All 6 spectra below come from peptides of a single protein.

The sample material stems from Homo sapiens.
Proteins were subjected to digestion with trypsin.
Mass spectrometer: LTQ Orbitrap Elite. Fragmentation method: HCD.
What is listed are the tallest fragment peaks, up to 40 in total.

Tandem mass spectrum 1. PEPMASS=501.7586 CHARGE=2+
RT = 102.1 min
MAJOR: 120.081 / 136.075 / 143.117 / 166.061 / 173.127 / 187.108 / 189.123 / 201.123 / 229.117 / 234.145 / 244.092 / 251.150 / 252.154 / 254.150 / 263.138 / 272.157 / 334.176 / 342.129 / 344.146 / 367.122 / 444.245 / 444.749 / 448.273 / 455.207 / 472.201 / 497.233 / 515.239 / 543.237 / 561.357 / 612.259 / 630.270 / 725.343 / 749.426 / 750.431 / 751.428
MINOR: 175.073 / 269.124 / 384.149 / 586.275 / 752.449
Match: DLDQASLAAV (very strong, 99%)
Annotation: {"201.123": "a2", "189.123": "y2", "229.117": "b2", "612.259": "b6-H2O", "725.343": "b7-H2O", "543.237": "b5", "630.270": "b6", "472.201": "b4", "344.146": "b3", "272.157": "int ASL", "254.150": "int ASL-H2O"}

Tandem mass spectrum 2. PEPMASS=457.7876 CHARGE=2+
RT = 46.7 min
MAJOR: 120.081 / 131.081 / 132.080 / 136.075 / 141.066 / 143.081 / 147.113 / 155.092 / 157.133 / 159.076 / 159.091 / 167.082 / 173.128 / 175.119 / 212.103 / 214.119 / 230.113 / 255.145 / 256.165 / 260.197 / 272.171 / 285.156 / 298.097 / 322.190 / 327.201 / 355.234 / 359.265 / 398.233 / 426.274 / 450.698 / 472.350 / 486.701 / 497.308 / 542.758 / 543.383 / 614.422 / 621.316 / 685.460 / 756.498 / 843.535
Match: ASAAAALVLK (very strong, 99%)
Annotation: {"131.081": "a2", "685.460": "y7", "614.422": "y6", "159.076": "b2", "212.103": "b3-H2O", "756.498": "y8", "543.383": "y5", "260.197": "y2", "359.265": "y3", "141.066": "b2-H2O", "230.113": "b3", "143.081": "int AA", "355.234": "int AALV", "327.201": "int AAAL", "147.113": "y1", "256.165": "int AAL", "472.350": "y4", "843.535": "y9", "285.156": "int AAAA", "214.119": "int AAA"}

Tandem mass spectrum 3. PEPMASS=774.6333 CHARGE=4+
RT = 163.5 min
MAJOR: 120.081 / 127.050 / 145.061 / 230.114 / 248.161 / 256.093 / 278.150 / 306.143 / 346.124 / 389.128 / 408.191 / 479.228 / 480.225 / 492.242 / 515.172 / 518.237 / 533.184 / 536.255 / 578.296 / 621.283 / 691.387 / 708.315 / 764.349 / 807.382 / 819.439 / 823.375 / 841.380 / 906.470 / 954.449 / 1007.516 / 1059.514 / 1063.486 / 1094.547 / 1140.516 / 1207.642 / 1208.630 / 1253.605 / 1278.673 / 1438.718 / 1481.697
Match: [Carbamyl]-TEDSGLQTQVIAAATQC[Carbamidomethyl]ALSTSQLVAC[Carbamidomethyl]TK (strong, 85%)
Annotation: {"479.228": "y4", "1094.547": "y10", "578.296": "y5", "906.470": "y8", "1007.516": "y9", "408.191": "y3", "691.387": "y6", "1207.642": "y11", "145.061": "b1", "230.114": "int QT", "515.172": "b5-H2O", "256.093": "b2-H2O", "389.128": "b3", "819.439": "y7", "1278.673": "y12", "533.184": "b5", "248.161": "y2"}

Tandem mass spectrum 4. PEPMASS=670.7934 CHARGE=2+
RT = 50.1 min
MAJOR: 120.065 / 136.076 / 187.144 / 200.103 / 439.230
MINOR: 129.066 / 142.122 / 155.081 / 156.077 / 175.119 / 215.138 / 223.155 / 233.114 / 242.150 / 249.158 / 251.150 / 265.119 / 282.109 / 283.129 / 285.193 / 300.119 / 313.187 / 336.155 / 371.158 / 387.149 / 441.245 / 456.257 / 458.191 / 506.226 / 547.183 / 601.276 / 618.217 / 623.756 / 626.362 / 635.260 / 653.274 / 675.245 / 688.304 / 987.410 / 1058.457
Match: AGALQC[Carbamidomethyl]SPSDAYT (very strong, 99%)
Annotation: {"136.076": "immonium Y", "200.103": "b3", "120.065": "y1", "283.129": "y2", "285.193": "a4", "300.119": "int PSD", "987.410": "b10", "371.158": "int PSDA", "313.187": "b4", "265.119": "y2-H2O", "1058.457": "b11", "688.304": "b7", "441.245": "b5", "242.150": "int LQ", "387.149": "int SPSD", "129.066": "b2", "601.276": "b6", "336.155": "y3-H2O", "653.274": "y6", "282.109": "int PSD-H2O", "635.260": "y6-H2O"}

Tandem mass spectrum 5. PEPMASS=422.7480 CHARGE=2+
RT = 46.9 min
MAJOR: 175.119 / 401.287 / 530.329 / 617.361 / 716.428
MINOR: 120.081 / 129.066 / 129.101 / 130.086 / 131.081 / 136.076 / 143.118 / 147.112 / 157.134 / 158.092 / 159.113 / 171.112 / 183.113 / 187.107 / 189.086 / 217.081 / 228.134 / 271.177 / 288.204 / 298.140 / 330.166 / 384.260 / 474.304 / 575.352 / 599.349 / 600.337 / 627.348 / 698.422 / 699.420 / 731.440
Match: GAVSELLR (very strong, 99%)
Annotation: {"617.361": "y5", "716.428": "y6", "530.329": "y4", "401.287": "y3", "175.119": "y1", "129.066": "b2", "187.107": "int VS", "330.166": "int SEL", "217.081": "int SE", "159.113": "int VS-CO", "228.134": "b3", "271.177": "y2-NH3", "599.349": "y5-H2O", "288.204": "y2", "143.118": "int AV-CO", "600.337": "y5-NH3", "384.260": "y3-NH3", "171.112": "int AV", "158.092": "y1-NH3", "189.086": "int SE-CO", "698.422": "y6-H2O"}

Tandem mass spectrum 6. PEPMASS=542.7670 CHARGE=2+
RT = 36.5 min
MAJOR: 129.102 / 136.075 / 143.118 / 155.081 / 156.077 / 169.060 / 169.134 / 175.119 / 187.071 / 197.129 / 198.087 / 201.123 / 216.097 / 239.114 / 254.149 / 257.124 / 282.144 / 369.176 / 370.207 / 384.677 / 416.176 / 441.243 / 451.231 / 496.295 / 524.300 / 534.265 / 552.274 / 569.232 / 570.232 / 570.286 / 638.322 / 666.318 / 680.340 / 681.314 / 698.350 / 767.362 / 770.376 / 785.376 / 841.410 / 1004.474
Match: EGISQEALHT (very strong, 99%)
Annotation: {"257.124": "y2", "785.376": "y7", "187.071": "b2", "681.314": "y6-NH3", "239.114": "y2-H2O", "767.362": "y7-H2O", "169.060": "b2-H2O", "698.350": "y6", "370.207": "y3", "441.243": "y4", "570.286": "y5", "552.274": "y5-H2O", "216.097": "int SQ", "201.123": "int IS", "369.176": "b4-H2O", "282.144": "b3-H2O", "416.176": "int SQEA", "451.231": "int EALH", "384.677": "y7-NH3++", "198.087": "int SQ-H2O", "680.340": "y6-H2O"}

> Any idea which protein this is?
Talin-1 (TLN1, Q9Y490).